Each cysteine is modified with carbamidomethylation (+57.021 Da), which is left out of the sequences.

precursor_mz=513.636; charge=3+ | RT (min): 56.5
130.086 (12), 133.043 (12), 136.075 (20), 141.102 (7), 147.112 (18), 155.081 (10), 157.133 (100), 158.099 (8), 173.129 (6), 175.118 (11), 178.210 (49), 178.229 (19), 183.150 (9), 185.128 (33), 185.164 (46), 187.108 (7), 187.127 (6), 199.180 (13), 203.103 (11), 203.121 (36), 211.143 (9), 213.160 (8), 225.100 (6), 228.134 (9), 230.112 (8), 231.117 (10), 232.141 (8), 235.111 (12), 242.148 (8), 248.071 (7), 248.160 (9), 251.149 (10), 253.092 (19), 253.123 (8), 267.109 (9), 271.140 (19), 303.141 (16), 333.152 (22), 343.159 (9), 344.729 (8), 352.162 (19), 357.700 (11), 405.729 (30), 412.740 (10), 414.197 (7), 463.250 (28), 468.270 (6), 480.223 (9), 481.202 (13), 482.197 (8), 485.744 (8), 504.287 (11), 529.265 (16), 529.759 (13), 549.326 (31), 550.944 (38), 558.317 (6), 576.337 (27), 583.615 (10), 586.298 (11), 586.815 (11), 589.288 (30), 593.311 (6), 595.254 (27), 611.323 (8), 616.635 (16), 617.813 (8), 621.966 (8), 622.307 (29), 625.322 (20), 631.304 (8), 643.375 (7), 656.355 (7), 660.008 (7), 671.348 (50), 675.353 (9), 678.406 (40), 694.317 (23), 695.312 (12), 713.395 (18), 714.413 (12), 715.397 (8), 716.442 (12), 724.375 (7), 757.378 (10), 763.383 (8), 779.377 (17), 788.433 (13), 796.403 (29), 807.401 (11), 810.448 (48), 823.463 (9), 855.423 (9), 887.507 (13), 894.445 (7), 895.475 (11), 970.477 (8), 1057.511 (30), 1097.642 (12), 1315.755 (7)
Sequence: GPVLHIVVVGFHHK
Posterior probability: 90%
Not ruled out: none close
PTMs: none | Formula: C74H115N21O15 | Share of listed intensity explained: 7% | Backbone bonds with an ion: 7 of 13 | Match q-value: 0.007 | Protein match: Late secretory pathway protein AVL9 homolog (AVL9, Q8NBF6) | Position in protein: 14-27 | Order taken from the database: G1-P2, L4-H5, I6-V7, G10-H13
Annotation: 130.086 is y1-NH3 | 147.112 is y1 | 155.081 is b2 | 504.287 is b5 | 625.322 is y5 | 643.375 is y11^2 | 716.442 is b7 | 724.375 is y6 | 823.463 is y7

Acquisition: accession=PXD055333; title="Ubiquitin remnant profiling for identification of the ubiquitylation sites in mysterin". Taxon: Homo sapiens. Recorded for this sample: strain: HEK293T; material: cells; genotype: mysterin RING finger and ATPase mutant (H4014N/K2426A/K2775A) overexpression; extract: K-ε-GG ubiquitin remnant peptide enrichment. Protein cleavage by trypsin. MS instrument: Orbitrap Fusion Lumos | fragmentation: HCD.